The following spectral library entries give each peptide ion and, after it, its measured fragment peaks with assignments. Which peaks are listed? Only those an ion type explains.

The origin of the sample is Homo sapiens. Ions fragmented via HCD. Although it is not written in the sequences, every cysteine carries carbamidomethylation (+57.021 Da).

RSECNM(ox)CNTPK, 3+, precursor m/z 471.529
244.1656(1.00) (y2)|619.2852(0.19) (y5)|147.1130(0.18) (y1)|647.2559(0.17) (b5)|129.1026(0.17) (y1-H2O)
373.1833(0.14) (b3)|533.2139(0.10) (b4)|450.1974(0.09) (precursor-CH4SO 3+)|133.0435(0.08) (imm C(cam))|226.1548(0.08) (y2-H2O)
130.0866(0.07) (y1-NH3)|397.6493(0.06) (b6 2+)|459.2558(0.06) (y4)|766.3220(0.04) (y6)|244.1420(0.04) (b2)
275.0810(0.03) (int. CN)|730.2967(0.03) (b6-CH4SO)|630.2343(0.03) (b5-NH3)|102.0554(0.02) (imm E)|112.0876(0.02) (imm R-NH3)
794.2923(0.02) (b6)|441.2476(0.02) (y4-H2O)
Probability correct: 99%

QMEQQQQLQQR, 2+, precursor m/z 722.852
713.8466(1.00) (precursor-H2O 2+)|800.4392(0.51) (y6)|431.2368(0.50) (y3)|928.4970(0.43) (y7)|672.3807(0.41) (y5)
544.3215(0.41) (y4)|1185.6006(0.40) (y9)|240.0981(0.29) (int. EQ-H2O)|303.1780(0.29) (y2)|1056.5568(0.26) (y8)
175.1191(0.19) (y1)|911.4689(0.19) (y7-NH3)|389.1481(0.18) (b3)|783.4109(0.16) (y6-NH3)|232.1115(0.15) (a2)
242.0958(0.14) (b2-H2O)|243.0798(0.13) (b2-NH3)|372.1215(0.13) (b3-NH3)|258.1089(0.12) (int. EQ)|257.1244(0.12) (int. QQ)
1039.5287(0.11) (y8-NH3)|628.2411(0.11) (b5-NH3)|260.1065(0.11) (b2)|655.3551(0.10) (y5-NH3)|500.1826(0.10) (b4-NH3)
371.1380(0.09) (b3-H2O)|499.1992(0.09) (b4-H2O)|242.1500(0.08) (int. QL)|414.2104(0.07) (y3-NH3)|517.2089(0.07) (b4)
385.1843(0.07) (int. QQQ)|1168.5751(0.06) (y9-NH3)|756.3069(0.05) (b6-NH3)|527.2921(0.05) (y4-NH3)|1167.5962(0.05) (y9-H2O)
286.1501(0.05) (y2-NH3)|645.2674(0.04) (b5)
Probability correct: 99%

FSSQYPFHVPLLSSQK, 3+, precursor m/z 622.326
120.0811(1.00) (imm F)|772.4581(0.79) (y7)|207.1130(0.43) (a2)|859.4380(0.25) (y15 2+)|110.0715(0.24) (imm H)
626.8538(0.20) (y11 2+)|235.1076(0.20) (b2)|815.9236(0.20) (y14 2+)|708.3926(0.20) (y12 2+)|1252.6952(0.18) (y11)
871.5183(0.16) (y8)|216.0980(0.13) (int. SQ)|129.1021(0.13) (y1-H2O)|382.1876(0.12) (int. PFH)|136.0757(0.12) (imm Y)
147.1126(0.11) (y1)|562.3162(0.11) (y5)|449.2394(0.10) (y4)|362.2043(0.06) (y3)|763.4067(0.05) (y13-H2O 2+)
675.3992(0.04) (y6)|1009.5870(0.04) (y9 M+1)|386.7306(0.04) (y7 2+)|304.1287(0.04) (b3-H2O)|1008.5844(0.04) (y9)
211.1443(0.04) (int. PL)|183.1485(0.03) (int. PL-CO)|450.1901(0.03) (b4)|257.1609(0.03) (y2-H2O)|379.1596(0.03) (int. SQY)
504.7990(0.03) (y9 2+)|130.0863(0.03) (y1-NH3)
Probability correct: 99%